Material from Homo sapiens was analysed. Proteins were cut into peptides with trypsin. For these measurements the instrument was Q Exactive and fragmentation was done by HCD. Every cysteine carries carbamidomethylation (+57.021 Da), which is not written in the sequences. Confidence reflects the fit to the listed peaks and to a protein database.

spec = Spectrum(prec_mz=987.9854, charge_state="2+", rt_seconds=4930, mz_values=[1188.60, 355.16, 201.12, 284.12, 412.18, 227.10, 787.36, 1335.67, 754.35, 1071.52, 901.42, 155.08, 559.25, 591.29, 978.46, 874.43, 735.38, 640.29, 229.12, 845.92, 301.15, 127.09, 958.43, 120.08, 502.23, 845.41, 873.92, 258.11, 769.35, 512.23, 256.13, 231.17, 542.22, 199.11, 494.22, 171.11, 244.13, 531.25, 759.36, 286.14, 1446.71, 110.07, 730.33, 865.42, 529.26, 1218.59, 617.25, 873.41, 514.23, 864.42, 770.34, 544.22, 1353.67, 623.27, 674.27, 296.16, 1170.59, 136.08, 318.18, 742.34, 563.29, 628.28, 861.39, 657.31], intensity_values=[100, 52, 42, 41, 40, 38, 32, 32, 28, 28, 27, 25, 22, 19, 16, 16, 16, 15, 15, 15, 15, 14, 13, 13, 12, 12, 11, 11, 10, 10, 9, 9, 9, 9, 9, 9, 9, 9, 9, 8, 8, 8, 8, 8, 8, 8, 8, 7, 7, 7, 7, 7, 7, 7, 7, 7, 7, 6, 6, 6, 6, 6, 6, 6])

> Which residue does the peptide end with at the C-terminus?
Valine, i.e. V.

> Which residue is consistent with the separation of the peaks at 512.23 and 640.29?
That is a gap of 128.06, so it matches glutamine (Q) (residue mass 128.06).

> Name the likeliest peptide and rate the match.
#1 DIGPEQFPINEHYFGLV, probability 99%

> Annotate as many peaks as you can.
1188.60	y10+
355.16	int PEQ
201.12	a2+
284.12	int GPE
412.18	int GPEQ
227.10	int PE
787.36	b7+
1335.67	y11+
754.35	int PINEHY
155.08	int GP
591.29	int PINEH
978.46	y8+
874.43	y15++ isotope
735.38	y6+
640.29	b6+
229.12	b2+
845.92	y14++ isotope
127.09	int GP-CO
120.08	imm F
502.23	int PEQF
845.41	y14++
873.92	y15++
258.11	int EQ
769.35	b7-H2O+
512.23	b5+
231.17	y2+
199.11	int PE-CO
494.22	b5-H2O+
171.11	int IG
759.36	a7+
286.14	b3+
1446.71	y12-NH3+
110.07	imm H
865.42	y15-NH3++
864.42	y7+
544.22	int NEHY
623.27	b6-NH3+
1170.59	y10-H2O+
136.08	imm Y
318.18	int FGL

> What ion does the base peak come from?
The signal at m/z 1188.60 corresponds to y10+, namely the last 10 residues (PINEHYFGLV), charge 1+.